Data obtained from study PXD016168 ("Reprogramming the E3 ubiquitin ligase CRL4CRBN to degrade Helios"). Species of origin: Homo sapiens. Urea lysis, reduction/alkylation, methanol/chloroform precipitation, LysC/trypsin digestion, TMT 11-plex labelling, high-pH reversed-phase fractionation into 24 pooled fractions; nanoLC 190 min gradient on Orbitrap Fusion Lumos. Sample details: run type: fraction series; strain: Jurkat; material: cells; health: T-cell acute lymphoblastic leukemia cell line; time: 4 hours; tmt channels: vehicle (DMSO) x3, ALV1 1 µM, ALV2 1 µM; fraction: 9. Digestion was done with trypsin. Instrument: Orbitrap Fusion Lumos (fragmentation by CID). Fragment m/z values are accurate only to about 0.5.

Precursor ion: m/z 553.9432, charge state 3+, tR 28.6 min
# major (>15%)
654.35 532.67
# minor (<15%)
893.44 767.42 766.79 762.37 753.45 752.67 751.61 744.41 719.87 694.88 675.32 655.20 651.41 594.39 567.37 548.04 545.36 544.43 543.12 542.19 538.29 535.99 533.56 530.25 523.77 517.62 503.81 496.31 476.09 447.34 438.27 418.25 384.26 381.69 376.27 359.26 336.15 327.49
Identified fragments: y3 359.26, y7 2+ 384.26, y4 496.31, b8-H2O 2+ 538.29, precursor-H2O 3+ 548.04, y5 567.37, b10 2+ 651.41, y6 654.35, y6 13C 655.20, b11 2+ 694.88, b5-H2O 744.41, b5 762.37, y7 767.42, b6 893.44
Best candidate: [+229.1629]-TSPC[+57.0215]SMISAHSPR [secure]
Elemental formula: C65[13C]4H115N20[15N]O22S2
Share of listed intensity explained: 31%
Protein: Rho GTPase-activating protein 30 (ARHGAP30, Q7Z6I6)
Taxon: Homo sapiens
Precursor neutral mass: 1658.808 Da
Residues whose order the peaks leave open: T1-S5, P12-R13